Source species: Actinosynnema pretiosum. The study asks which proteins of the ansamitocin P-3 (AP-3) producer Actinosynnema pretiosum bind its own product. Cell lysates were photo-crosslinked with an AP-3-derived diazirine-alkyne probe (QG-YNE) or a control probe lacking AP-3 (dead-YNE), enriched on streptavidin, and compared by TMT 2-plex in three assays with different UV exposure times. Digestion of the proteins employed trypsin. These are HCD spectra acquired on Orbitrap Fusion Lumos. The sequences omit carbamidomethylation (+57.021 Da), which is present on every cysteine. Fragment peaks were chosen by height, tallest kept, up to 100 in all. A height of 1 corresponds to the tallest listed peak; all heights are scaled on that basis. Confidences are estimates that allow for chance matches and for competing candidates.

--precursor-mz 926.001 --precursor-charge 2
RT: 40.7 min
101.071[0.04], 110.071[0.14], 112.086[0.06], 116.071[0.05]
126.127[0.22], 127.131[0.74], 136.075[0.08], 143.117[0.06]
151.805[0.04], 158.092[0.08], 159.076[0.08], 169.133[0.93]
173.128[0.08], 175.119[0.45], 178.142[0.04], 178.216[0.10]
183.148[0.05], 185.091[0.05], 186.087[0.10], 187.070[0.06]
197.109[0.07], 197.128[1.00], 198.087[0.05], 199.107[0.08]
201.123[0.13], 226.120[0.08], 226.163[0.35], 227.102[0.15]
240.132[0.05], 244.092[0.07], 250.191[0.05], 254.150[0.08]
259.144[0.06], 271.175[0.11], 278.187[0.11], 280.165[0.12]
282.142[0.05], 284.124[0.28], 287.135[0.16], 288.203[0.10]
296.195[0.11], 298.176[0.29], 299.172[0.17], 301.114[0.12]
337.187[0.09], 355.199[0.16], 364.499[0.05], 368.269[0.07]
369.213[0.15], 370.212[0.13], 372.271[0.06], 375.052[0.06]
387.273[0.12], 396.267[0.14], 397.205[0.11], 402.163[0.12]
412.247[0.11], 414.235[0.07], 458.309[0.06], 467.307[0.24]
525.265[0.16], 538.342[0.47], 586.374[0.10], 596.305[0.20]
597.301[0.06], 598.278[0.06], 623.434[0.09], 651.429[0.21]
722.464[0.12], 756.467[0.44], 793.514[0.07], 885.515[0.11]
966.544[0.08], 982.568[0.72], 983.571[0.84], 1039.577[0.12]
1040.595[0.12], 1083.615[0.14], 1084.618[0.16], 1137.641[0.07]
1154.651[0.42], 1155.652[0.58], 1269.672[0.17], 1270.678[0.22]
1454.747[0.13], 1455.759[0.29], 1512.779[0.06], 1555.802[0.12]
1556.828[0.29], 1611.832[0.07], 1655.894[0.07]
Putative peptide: VPVTGQDATPEGLQAVLR - 0.99
PTMs: none
Chemical formula: C80H135N23O27
Explained intensity: 59%
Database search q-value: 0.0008
Protein match: Substrate-binding domain-containing protein (KCV87_12940, A0AA45LCP0)
Taxon: Actinosynnema pretiosum
Measured neutral mass: 1849.987 Da
Marked peaks:
b2	197.128
a2	169.133
y9 13C	983.571
y9	982.568
y11 13C	1155.652
y1	175.119
y7	756.467
y11	1154.651
internal PVT	298.176
internal PEG	284.124
y12 13C	1270.678
internal PEGLQA	596.305
internal GLQ	299.172
y12	1269.672
y10 13C	1084.618
internal PEGLQ	525.265
internal TGQ	287.135
internal PVTG	355.199
y10	1083.615
y14	1454.747
internal PVT-H2O	280.165
internal TGQD	402.163
y3	387.273
y15	1555.802
internal GQD	301.114
internal PEGL	397.205
b3-H2O	278.187
b3	296.195
y8	885.515
y2-NH3	271.175
y5	586.374
y2	288.203
y1-NH3	158.092
y11-NH3	1137.641
imm(R-NH3)	112.086
y4	458.309
imm(Q)	101.071